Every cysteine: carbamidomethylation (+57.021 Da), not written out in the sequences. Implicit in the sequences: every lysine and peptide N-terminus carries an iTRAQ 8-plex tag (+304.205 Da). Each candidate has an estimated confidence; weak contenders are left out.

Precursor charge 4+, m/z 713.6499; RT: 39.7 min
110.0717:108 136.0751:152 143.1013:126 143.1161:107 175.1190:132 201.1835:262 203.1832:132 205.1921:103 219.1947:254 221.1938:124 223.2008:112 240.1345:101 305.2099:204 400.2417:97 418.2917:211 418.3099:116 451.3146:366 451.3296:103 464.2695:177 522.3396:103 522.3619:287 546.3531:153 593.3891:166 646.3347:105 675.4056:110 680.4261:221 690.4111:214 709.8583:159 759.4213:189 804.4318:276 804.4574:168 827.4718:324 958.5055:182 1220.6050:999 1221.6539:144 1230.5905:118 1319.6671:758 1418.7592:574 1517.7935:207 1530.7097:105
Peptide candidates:
1. ASVAGHMFDVVVIGGGISGLSAAK	0.90
Mods: only the fixed ones
Calculated mass: 2850.5887 Da
Mass error: -6.4 ppm
Matched intensity: 54%
Cleavages seen: 11 of 23
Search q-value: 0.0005
Protein match: Amine oxidase (MAOA, A0ABI7VU70)
Position in protein: 606-629
Species: Felis catus
Observed mass: 2850.570 Da
Order taken from the database: A1-G5, F8-D9, I13-L20
Labelled peaks:
1220.6050: b9
1319.6671: b10
1418.7592: b11
451.3146: y1
827.4718: b6
522.3619: y2
680.4261: y4
690.4111: b5
1517.7935: b12
759.4213: b12²⁺
958.5055: b7
593.3891: y3
110.0717: immonium H

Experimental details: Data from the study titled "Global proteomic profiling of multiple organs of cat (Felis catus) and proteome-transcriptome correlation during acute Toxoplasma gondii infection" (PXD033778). Sample from Felis catus. Proteins were cut into peptides with trypsin. Instrument used: TripleTOF 5600.